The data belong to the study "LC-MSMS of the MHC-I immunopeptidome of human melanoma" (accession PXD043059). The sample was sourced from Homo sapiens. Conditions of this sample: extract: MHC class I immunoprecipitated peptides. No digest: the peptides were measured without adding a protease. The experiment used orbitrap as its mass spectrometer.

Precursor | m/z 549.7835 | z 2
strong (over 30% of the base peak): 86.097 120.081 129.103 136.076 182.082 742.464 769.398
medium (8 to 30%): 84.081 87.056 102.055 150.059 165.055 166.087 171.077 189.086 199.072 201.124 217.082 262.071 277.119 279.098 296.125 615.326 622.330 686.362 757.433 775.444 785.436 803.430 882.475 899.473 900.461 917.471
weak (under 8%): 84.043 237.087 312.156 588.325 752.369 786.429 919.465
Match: ESIFRAVNY
Assignment confidence: 0.99
Elemental formula: C50H75N13O15; Calculated mass: 1097.5506 Da; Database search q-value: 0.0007; From protein: Prostaglandin reductase 3 (PTGR3, Q8N4Q0); Residues: 347-355; Precursor neutral mass: 1097.552 Da
Peak labels:
84.04: immonium E-H2O
86.10: immonium L/I
87.06: immonium N
102.06: a1
120.08: immonium F
136.08: immonium Y
182.08: y1
189.09: a2
199.07: b2-H2O
201.12: SI internal
217.08: b2
279.10: y2-NH3
296.13: y2
312.16: b3-H2O
615.33: b5-H2O
622.33: y5
686.36: b6-H2O
752.37: y6-NH3
769.40: y6
775.44: a7
785.44: b7-H2O
786.43: b7-NH3
803.43: b7
882.48: y7
899.47: b8-H2O
900.46: b8-NH3
917.47: b8